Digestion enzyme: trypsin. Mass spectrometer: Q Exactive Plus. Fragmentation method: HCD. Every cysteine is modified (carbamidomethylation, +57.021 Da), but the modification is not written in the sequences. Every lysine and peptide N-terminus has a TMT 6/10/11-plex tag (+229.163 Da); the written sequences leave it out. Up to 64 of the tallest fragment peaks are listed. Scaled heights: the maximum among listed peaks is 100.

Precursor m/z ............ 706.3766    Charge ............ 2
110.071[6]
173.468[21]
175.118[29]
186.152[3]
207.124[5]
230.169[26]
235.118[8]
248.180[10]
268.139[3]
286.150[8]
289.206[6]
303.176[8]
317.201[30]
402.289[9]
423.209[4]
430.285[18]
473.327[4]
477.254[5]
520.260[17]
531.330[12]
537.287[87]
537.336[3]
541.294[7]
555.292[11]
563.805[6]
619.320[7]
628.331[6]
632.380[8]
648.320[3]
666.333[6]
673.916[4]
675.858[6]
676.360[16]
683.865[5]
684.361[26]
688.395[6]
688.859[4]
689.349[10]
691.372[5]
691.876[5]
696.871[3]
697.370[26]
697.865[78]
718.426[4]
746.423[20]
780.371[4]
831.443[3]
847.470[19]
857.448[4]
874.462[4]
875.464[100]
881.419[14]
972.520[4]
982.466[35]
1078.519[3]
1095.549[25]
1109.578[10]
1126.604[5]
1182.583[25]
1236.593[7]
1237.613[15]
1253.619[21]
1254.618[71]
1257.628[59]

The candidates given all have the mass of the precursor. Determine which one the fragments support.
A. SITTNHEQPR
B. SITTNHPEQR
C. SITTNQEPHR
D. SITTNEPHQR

Answer: D

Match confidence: confident
Peak assignments: 110.071 is Imm-H, 175.118 is y(1), 207.124 is internal PH-CO, 230.169 is whole tag, 235.118 is internal PH, 286.150 is y(2)-NH3, 289.206 is a(1), 303.176 is y(2), 317.201 is b(1), 402.289 is a(2), 423.209 is y(3)-NH3, 430.285 is b(2), 520.260 is y(4)-NH3, 531.330 is b(3), 537.287 is y(4), 555.292 is b(8)++, 619.320 is b(9)++, 632.380 is b(4), 648.320 is y(5)-H2O, 666.333 is y(5), 697.370 is p-H2O++, 697.865 is p-NH3++, 718.426 is a(5), 746.423 is b(5), 780.371 is y(6), 847.470 is a(6), 857.448 is b(6)-H2O, 875.464 is b(6), 881.419 is y(7), 972.520 is b(7), 982.466 is y(8), 1078.519 is y(9)-NH3, 1095.549 is y(9), 1109.578 is b(8)